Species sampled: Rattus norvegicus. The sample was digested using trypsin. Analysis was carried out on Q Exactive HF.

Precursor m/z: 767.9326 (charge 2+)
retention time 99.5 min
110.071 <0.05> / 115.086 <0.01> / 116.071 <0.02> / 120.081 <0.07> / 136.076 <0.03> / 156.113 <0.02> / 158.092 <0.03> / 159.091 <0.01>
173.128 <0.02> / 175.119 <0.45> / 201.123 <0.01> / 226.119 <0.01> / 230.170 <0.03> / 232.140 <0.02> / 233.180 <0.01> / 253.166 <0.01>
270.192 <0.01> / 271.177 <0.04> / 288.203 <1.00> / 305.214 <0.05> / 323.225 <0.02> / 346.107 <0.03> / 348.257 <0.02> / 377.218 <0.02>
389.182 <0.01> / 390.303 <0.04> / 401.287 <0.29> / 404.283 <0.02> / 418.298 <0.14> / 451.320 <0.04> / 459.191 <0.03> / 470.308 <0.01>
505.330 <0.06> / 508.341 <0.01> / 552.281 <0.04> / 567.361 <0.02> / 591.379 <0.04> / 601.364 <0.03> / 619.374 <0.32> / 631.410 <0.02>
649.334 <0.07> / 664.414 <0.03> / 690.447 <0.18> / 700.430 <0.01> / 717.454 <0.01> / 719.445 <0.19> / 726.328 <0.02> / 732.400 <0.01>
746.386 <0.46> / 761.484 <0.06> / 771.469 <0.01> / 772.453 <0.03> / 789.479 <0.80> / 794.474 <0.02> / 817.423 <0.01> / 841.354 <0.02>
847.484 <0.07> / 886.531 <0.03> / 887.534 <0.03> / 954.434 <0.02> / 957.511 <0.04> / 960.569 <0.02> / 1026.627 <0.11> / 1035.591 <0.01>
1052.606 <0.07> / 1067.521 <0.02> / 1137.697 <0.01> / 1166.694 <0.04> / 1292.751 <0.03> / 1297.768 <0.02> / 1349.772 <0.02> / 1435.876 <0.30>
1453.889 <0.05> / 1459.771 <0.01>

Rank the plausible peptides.
[+304.2071]-LSNVAPPC[+47.9847]ILR
Estimated probability: 90%

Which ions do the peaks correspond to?
158.092 y(1)-NH3, 175.119 y(1), 270.192 y(2)-H2O, 271.177 y(2)-NH3, 288.203 y(2), 305.214 intact tag, 346.107 internal PPC[+47.9847], 390.303 a(1), 401.287 y(3), 418.298 b(1), 459.191 internal PPC[+47.9847]I, 505.330 b(2), 552.281 y(4), 591.379 a(3), 601.364 b(3)-H2O, 619.374 b(3), 649.334 y(5), 700.430 b(4)-H2O, 746.386 y(6), 761.484 a(5), 771.469 b(5)-H2O, 772.453 b(5)-NH3, 789.479 b(5), 817.423 y(7), 886.531 b(6), 887.534 b(6) M+1